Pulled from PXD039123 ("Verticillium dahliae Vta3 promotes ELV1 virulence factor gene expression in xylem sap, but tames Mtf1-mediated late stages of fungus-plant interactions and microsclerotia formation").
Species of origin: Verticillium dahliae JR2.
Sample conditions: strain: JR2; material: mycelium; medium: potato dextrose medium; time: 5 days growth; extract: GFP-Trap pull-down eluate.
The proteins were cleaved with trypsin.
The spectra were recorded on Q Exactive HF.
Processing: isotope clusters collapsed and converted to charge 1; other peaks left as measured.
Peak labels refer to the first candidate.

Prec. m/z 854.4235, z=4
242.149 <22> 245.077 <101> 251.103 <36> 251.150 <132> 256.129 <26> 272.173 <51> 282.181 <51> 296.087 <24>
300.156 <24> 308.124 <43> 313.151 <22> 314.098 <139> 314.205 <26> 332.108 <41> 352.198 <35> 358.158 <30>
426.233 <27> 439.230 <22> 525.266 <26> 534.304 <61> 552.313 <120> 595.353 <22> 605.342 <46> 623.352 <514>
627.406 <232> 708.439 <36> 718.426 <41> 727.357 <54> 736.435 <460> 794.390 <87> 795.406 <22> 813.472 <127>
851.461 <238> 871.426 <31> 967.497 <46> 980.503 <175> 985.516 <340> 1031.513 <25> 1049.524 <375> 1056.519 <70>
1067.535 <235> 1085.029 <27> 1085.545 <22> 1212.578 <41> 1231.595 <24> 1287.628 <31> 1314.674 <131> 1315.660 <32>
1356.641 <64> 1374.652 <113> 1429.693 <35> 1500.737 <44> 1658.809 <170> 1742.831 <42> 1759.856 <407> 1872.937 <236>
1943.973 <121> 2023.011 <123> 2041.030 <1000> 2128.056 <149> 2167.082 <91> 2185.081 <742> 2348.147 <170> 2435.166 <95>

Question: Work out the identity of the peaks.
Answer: y2 +PR at 272.173 | y5 +KAR at 627.406 | y5^2 at 314.205 | y7 +AD at 813.472 | y9 +GD at 985.516 | y12 +TLD at 1314.674 | y13 +D at 1429.693 | y14 +A at 1500.737 | y15^2 +S at 794.390 | y16 +A at 1658.809 | y17 +T at 1759.856 | y18 +I at 1872.937 | y19 +A at 1943.973 | y20 +P at 2041.030 | y21 +S at 2128.056 | y22 +G at 2185.081 | y23 +Y at 2348.147 | y24 +S at 2435.166 | b2 +HL at 251.150 | b3 +T at 352.198 | b4 +S at 439.230 | b5 +L at 552.313 | b6 +A at 623.352 | b7 +I at 736.435 | b8 +D at 851.461 | b8^2 at 426.233 | b9 +E at 980.503 | b10 +S at 1067.535 | b12 +YG at 1287.628 | b13 +S at 1374.652 | y9-H2O at 967.497 | y17-NH3 at 1742.831 | y17-H2O^2 at 871.426 | y20-H2O at 2023.011 | y22-H2O at 2167.082 | b5-H2O at 534.304 | b6-H2O at 605.342 | b7-H2O at 718.426 | b10-H2O at 1049.524 | b10-H2O^2 at 525.266 | b11-H2O at 1212.578 | b13-H2O at 1356.641 | b14-H2O^2 at 727.357 | a6 at 595.353 | a7 at 708.439 | int(DE) at 245.077 | int(SY) at 251.103 | int(SPA) at 256.129 | int(PAI) at 282.181 | int(AID) at 300.156 | int(SYG) at 308.124 | int(GSPA) at 313.151 | int(DES-H2O) at 314.098 | int(DES) at 332.108 | int(IDE) at 358.158

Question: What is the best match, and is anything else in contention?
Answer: HLTSLAIDESYGSPAITASADTLDGDADKARPR
Match probability: 0.99

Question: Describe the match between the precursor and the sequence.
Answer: Calculated m/z 854.4248 implies an error of -1.5 ppm.